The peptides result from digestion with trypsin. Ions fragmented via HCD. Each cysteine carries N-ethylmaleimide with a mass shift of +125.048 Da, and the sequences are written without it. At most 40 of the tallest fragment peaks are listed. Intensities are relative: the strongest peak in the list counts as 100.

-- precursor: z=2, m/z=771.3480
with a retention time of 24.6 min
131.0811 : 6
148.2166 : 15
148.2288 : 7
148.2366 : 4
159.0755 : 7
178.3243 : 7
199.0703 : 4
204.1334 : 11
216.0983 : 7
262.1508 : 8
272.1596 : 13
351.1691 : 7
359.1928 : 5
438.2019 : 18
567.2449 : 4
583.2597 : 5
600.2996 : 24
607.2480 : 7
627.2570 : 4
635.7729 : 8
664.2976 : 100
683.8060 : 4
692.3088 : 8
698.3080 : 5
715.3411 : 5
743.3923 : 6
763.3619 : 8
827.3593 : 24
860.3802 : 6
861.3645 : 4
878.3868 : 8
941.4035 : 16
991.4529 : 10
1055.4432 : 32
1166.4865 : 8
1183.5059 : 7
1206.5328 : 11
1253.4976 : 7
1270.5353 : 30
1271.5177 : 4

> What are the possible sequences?
SAISQNNYPESM[+15.9949]GK
ID confidence: secure, 99%
Also possible: n/a

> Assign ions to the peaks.
664.2976 y6, 1055.4432 y9, 1270.5353 y11, 827.3593 y7, 600.2996 y6-CH4SO, 438.2019 y4, 941.4035 y8, 272.1596 b3, 1206.5328 y11-CH4SO, 204.1334 y2, 991.4529 y9-CH4SO, 1166.4865 y10-NH3, 635.7729 y11++, 692.3088 y12++, 763.3619 y7-CH4SO, 1183.5059 y10, 216.0983 internal-SQ, 351.1691 y3, 1253.4976 y11-NH3, 159.0755 b2, 131.0811 a2, 860.3802 b8-H2O, 359.1928 b4, 698.3080 b7-NH3, 715.3411 b7, 683.8060 y12-NH3++, 567.2449 y5, 861.3645 b8-NH3, 627.2570 y11-NH3++

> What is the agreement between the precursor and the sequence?
The error is -0.9 ppm, given a calculated m/z of 771.3487.